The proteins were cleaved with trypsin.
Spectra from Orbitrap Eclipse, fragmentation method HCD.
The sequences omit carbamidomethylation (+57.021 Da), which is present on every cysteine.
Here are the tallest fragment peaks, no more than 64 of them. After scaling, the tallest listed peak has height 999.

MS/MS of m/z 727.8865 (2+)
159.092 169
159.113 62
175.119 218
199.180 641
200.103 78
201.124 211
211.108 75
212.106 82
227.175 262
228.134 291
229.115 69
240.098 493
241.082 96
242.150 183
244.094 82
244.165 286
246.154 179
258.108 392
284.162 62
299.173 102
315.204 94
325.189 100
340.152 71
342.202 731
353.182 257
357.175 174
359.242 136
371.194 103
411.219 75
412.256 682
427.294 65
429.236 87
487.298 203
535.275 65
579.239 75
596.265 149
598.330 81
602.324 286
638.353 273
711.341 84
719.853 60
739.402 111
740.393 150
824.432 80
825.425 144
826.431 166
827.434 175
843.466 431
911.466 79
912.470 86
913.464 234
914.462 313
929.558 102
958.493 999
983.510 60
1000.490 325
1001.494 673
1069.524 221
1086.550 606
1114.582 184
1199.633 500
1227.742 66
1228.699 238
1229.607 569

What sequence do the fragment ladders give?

The neutral mass of the precursor (m/z 727.8865, 2+) is 1453.758 Da.

y series, C-terminal end first, starting from the mass of water plus a proton (19.018):
y? 315.204: +296.186 = a stretch of undetermined residues
y? 412.256: +97.052 = P
y? 638.353: +226.097 = possibly E + P
y? 739.402: +101.049 = T
y? 826.431: +87.029 = S
y? 913.464: +87.033 = S
y? 1000.490: +87.026 = S
What is left from the last y ion to MH+: 454.28 = a stretch of undetermined residues

b series, reading in from the N-terminus, initial value a proton (1.007):
b2 227.175: +226.168 = perhaps L/I + L/I
b3 342.202: +115.027 = D

Across the two ladders, b 342.202 to the complement of y 1000.490: 113.08 = L/I

Combined: <gap 226.168>DLSSST<gap 226.097>P<gap 296.186>. These steps give only the mass of each gap. L is written for L/I.

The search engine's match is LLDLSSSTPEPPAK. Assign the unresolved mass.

The gap of 226.168 is LL, calculated 226.168.
The gap of 226.097 is PE, calculated 226.095.
The gap of 296.186 is PAK, calculated 296.185.
Its calculated mass is 1453.766 Da, and the precursor gives 1453.758.

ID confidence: very high
Interpreted peaks:
315.20 y3
412.26 y4
638.35 y6
739.40 y7
826.43 y8
913.46 y9
1000.49 y10
227.18 b2
342.20 b3
201.12 y2-NH3
199.18 a2
429.24 int(LDLS)
827.43 y8 iso1